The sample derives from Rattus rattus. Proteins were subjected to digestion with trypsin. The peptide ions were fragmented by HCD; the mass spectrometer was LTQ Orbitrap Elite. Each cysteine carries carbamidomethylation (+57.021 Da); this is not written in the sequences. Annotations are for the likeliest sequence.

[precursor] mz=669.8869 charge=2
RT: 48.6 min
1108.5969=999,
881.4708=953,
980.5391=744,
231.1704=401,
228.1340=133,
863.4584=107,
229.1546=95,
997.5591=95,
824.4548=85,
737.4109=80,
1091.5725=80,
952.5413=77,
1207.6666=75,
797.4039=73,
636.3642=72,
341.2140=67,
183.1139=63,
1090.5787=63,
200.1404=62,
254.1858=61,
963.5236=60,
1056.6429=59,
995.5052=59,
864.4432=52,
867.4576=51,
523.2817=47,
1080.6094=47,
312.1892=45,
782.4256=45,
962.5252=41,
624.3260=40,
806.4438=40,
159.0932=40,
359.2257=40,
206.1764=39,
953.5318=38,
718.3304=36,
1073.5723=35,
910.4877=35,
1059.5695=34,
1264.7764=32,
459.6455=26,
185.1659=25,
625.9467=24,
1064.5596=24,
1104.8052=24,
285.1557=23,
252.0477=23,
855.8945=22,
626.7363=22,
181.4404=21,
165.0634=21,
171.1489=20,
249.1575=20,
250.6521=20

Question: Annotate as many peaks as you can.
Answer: int. LN-CO (200.1404) | int. LN (228.1340) | y2 (231.1704) | int. GVQ (285.1557) | b3 (312.1892) | y3 (359.2257) | b6 (636.3642) | b7 (737.4109) | b8-H2O (806.4438) | b8 (824.4548) | b9-H2O (863.4584) | b9-NH3 (864.4432) | b9 (881.4708) | a10 (952.5413) | b10-H2O (962.5252) | b10-NH3 (963.5236) | b10 (980.5391) | a11 (1080.6094) | b11-H2O (1090.5787) | b11-NH3 (1091.5725) | b11 (1108.5969) | b12 (1207.6666)

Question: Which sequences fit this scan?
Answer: IPTPLNTSGVQVI
Est. probability: 0.95

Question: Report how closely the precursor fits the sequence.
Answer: The deviation from the calculated m/z of 669.8850 is +2.8 ppm.

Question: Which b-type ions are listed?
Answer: b3, b6, b7, b8, b9, b10, b11 and b12.

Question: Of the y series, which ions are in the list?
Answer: y2 and y3.